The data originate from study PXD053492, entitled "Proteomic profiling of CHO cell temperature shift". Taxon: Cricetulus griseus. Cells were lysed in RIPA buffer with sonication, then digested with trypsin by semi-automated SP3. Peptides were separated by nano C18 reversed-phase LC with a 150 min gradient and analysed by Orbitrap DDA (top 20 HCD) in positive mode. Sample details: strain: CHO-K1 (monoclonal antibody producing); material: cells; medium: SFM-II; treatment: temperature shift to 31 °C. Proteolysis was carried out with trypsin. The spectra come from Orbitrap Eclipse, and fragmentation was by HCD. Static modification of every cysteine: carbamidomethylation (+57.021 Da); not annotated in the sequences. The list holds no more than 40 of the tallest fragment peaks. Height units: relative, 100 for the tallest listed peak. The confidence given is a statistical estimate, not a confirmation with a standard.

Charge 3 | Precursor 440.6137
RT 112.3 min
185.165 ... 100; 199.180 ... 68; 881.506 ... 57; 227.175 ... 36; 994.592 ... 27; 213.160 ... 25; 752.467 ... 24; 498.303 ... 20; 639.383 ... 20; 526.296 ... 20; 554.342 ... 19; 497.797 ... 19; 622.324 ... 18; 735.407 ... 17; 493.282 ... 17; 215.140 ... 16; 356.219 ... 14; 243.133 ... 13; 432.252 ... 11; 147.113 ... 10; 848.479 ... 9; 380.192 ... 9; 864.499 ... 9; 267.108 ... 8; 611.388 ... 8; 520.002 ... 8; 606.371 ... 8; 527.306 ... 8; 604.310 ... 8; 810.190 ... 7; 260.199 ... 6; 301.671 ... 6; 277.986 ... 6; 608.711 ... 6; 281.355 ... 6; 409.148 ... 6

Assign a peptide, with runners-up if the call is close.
{"VLLLEILHEIK": "confident"}

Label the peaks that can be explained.
a2 at 185.17, int. LL-CO at 199.18, y7 at 881.51, int. LL at 227.18, y8 at 994.59, b2 at 213.16, y6 at 752.47, y8²⁺ 13C at 498.30, y5 at 639.38, y4 at 526.30, y9²⁺ at 554.34, y8²⁺ at 497.80, int. LE-CO at 215.14, int. LLE at 356.22, int. LE at 243.13, y7-H2O²⁺ at 432.25, y1 at 147.11, int. LHE at 380.19, int. HE at 267.11, y2 at 260.20

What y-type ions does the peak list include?
y1, y2, y4, y5, y6, y7, y8 and y9.

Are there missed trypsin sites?
None.

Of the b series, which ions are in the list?
b2.